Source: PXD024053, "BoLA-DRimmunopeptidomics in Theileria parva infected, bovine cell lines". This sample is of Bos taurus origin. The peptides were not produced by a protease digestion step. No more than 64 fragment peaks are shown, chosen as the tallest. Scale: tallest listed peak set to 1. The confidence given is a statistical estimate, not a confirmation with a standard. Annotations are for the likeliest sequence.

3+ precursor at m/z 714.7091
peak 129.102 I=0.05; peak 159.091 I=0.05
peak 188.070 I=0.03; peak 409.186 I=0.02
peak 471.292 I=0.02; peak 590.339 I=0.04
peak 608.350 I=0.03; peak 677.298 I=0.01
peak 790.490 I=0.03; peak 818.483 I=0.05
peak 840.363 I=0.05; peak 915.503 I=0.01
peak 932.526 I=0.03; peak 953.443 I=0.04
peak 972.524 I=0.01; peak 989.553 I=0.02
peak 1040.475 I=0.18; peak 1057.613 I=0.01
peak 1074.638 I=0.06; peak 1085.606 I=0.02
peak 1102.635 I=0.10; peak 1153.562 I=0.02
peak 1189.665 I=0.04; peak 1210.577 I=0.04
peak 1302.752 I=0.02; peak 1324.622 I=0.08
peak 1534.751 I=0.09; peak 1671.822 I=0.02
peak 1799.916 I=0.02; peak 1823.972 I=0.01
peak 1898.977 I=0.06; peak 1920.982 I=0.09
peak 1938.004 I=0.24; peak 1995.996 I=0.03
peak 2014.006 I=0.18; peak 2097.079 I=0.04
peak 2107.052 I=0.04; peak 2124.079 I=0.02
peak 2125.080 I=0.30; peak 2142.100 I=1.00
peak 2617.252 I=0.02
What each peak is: 2142.100 = parent, 1938.004 = b17, 2014.006 = y17, 1040.475 = y8, 1102.635 = b10, 1534.751 = y13, 1920.982 = b17-NH3, 1324.622 = y11, 1898.977 = y16, 1074.638 = a10, 840.363 = y6, 818.483 = b7, 159.091 = immonium W, 953.443 = y7, 1210.577 = y10, 1189.665 = b11, 590.339 = b5-H2O, 790.490 = a7, 608.350 = b5, 932.526 = b8, 1995.996 = y17-H2O, 1671.822 = y14, 1302.752 = b12, 989.553 = b9, 1085.606 = b10-NH3, 1153.562 = y9, 471.292 = b4, 1799.916 = y15, 1823.972 = b16, 915.503 = b8-NH3, 972.524 = b9-NH3, 677.298 = y5
Best hit: KDVKHPLNGLSLYRDSNW
Conf.: almost certain
Molecular formula: C96H148N28O28 | Mass error: +1.7 ppm | Share of listed intensity explained: 83% | Backbone bonds with an ion: 14 of 17 | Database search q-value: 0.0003